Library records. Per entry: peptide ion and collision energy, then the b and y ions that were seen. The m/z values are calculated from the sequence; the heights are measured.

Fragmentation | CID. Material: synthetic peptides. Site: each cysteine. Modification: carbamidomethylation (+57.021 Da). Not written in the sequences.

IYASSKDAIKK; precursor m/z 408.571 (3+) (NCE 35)
m_z = 147.113 | y = 1 | ion = y1
m_z = 230.168 | y = 1 | ion = y4²⁺
m_z = 277.155 | y = 13 | ion = b2
m_z = 348.192 | y = 1 | ion = b3
m_z = 438.761 | y = 6 | ion = y8²⁺
m_z = 474.280 | y = 100 | ion = y9²⁺
m_z = 555.811 | y = 53 | ion = y10²⁺
m_z = 574.356 | y = 2 | ion = y5

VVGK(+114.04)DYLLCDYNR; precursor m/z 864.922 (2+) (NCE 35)
m_z = 289.162 | y = 3 | ion = y2
m_z = 388.701 | y = 3 | ion = b6²⁺
m_z = 445.243 | y = 3 | ion = b7²⁺
m_z = 452.225 | y = 23 | ion = y3
m_z = 477.229 | y = 4 | ion = y7²⁺
m_z = 498.303 | y = 14 | ion = b4
m_z = 501.785 | y = 5 | ion = b8²⁺
m_z = 558.761 | y = 2 | ion = y8²⁺
m_z = 567.252 | y = 31 | ion = y4
m_z = 613.330 | y = 16 | ion = b5
m_z = 616.274 | y = 2 | ion = y9²⁺
m_z = 727.283 | y = 78 | ion = y5
m_z = 737.343 | y = 12 | ion = y10²⁺
m_z = 765.854 | y = 100 | ion = y11²⁺
m_z = 776.394 | y = 19 | ion = b6
m_z = 777.867 | y = 5 | ion = b12²⁺
m_z = 815.388 | y = 16 | ion = y12²⁺
m_z = 840.367 | y = 69 | ion = y6
m_z = 889.478 | y = 25 | ion = b7
m_z = 953.451 | y = 41 | ion = y7
m_z = 1002.562 | y = 39 | ion = b8
m_z = 1116.514 | y = 37 | ion = y8
m_z = 1162.593 | y = 15 | ion = b9
m_z = 1231.541 | y = 44 | ion = y9
m_z = 1277.620 | y = 13 | ion = b10
m_z = 1440.683 | y = 4 | ion = b11
m_z = 1473.679 | y = 1 | ion = y10
m_z = 1530.701 | y = 7 | ion = y11
m_z = 1554.726 | y = 4 | ion = b12

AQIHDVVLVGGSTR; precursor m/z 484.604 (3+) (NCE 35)
m_z = 288.659 | y = 18 | ion = y6²⁺
m_z = 345.201 | y = 9 | ion = y7²⁺
m_z = 363.199 | y = 3 | ion = y3
m_z = 382.208 | y = 4 | ion = b7²⁺
m_z = 420.220 | y = 37 | ion = y4
m_z = 438.751 | y = 36 | ion = b8²⁺
m_z = 477.242 | y = 100 | ion = y5
m_z = 488.285 | y = 2 | ion = b9²⁺
m_z = 516.795 | y = 36 | ion = b10²⁺
m_z = 545.306 | y = 4 | ion = b11²⁺
m_z = 576.310 | y = 18 | ion = y6
m_z = 588.822 | y = 3 | ion = b12²⁺
m_z = 639.346 | y = 1 | ion = b13²⁺
m_z = 664.341 | y = 2 | ion = b6
m_z = 689.394 | y = 3 | ion = y7
m_z = 763.410 | y = 12 | ion = b7
m_z = 876.494 | y = 32 | ion = b8

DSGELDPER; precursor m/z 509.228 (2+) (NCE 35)
m_z = 175.119 | y = 10 | ion = y1
m_z = 203.066 | y = 9 | ion = b2
m_z = 260.088 | y = 3 | ion = b3
m_z = 304.162 | y = 2 | ion = y2
m_z = 315.166 | y = 1 | ion = y5²⁺
m_z = 379.688 | y = 2 | ion = y6²⁺
m_z = 389.130 | y = 53 | ion = b4
m_z = 401.214 | y = 82 | ion = y3
m_z = 408.198 | y = 9 | ion = y7²⁺
m_z = 451.714 | y = 8 | ion = y8²⁺
m_z = 502.214 | y = 8 | ion = b5
m_z = 516.241 | y = 57 | ion = y4
m_z = 617.241 | y = 34 | ion = b6
m_z = 629.325 | y = 100 | ion = y5
m_z = 758.368 | y = 10 | ion = y6
m_z = 815.389 | y = 33 | ion = y7
m_z = 843.337 | y = 5 | ion = b8

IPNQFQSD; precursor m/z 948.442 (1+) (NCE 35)
m_z = 325.187 | y = 4 | ion = b3
m_z = 349.135 | y = 3 | ion = y3
m_z = 453.246 | y = 36 | ion = b4
m_z = 496.204 | y = 7 | ion = y4
m_z = 600.314 | y = 49 | ion = b5
m_z = 624.262 | y = 9 | ion = y5
m_z = 728.373 | y = 100 | ion = b6
m_z = 738.305 | y = 16 | ion = y6
m_z = 815.405 | y = 40 | ion = b7
m_z = 835.358 | y = 93 | ion = y7

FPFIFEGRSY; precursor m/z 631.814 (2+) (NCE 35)
m_z = 245.128 | y = 19 | ion = b2
m_z = 269.113 | y = 2 | ion = y2
m_z = 379.677 | y = 1 | ion = y6²⁺
m_z = 392.197 | y = 21 | ion = b3
m_z = 425.214 | y = 2 | ion = y3
m_z = 482.236 | y = 25 | ion = y4
m_z = 497.761 | y = 6 | ion = b8²⁺
m_z = 505.281 | y = 20 | ion = b4
m_z = 509.753 | y = 4 | ion = y8²⁺
m_z = 541.277 | y = 6 | ion = b9²⁺
m_z = 558.280 | y = 54 | ion = y9²⁺
m_z = 611.278 | y = 24 | ion = y5
m_z = 652.349 | y = 4 | ion = b5
m_z = 758.347 | y = 100 | ion = y6
m_z = 781.392 | y = 6 | ion = b6
m_z = 871.431 | y = 35 | ion = y7
m_z = 994.515 | y = 4 | ion = b8
m_z = 1018.499 | y = 32 | ion = y8
m_z = 1115.552 | y = 4 | ion = y9

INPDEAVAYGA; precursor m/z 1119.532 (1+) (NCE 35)
m_z = 551.282 | y = 2 | ion = y6
m_z = 640.294 | y = 4 | ion = b6
m_z = 680.325 | y = 4 | ion = y7
m_z = 739.362 | y = 15 | ion = b7
m_z = 810.399 | y = 32 | ion = b8
m_z = 892.405 | y = 17 | ion = y9
m_z = 973.463 | y = 100 | ion = b9
m_z = 1030.484 | y = 27 | ion = b10

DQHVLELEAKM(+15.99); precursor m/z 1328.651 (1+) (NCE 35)
m_z = 381.152 | y = 2 | ion = b3
m_z = 480.220 | y = 11 | ion = b4
m_z = 593.304 | y = 12 | ion = b5
m_z = 607.312 | y = 4 | ion = y5
m_z = 722.347 | y = 34 | ion = b6
m_z = 736.355 | y = 4 | ion = y6
m_z = 835.431 | y = 43 | ion = b7
m_z = 849.439 | y = 11 | ion = y7
m_z = 948.507 | y = 5 | ion = y8
m_z = 964.473 | y = 82 | ion = b8
m_z = 1035.510 | y = 100 | ion = b9
m_z = 1085.566 | y = 8 | ion = y9
m_z = 1163.605 | y = 59 | ion = b10
m_z = 1213.625 | y = 15 | ion = y10

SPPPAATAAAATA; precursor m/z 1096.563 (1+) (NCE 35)
m_z = 521.272 | y = 3 | ion = b6
m_z = 622.320 | y = 4 | ion = b7
m_z = 693.357 | y = 13 | ion = b8
m_z = 764.394 | y = 27 | ion = b9
m_z = 815.426 | y = 2 | ion = y10
m_z = 835.431 | y = 57 | ion = b10
m_z = 906.468 | y = 86 | ion = b11
m_z = 912.479 | y = 100 | ion = y11
m_z = 1007.516 | y = 62 | ion = b12
m_z = 1009.531 | y = 4 | ion = y12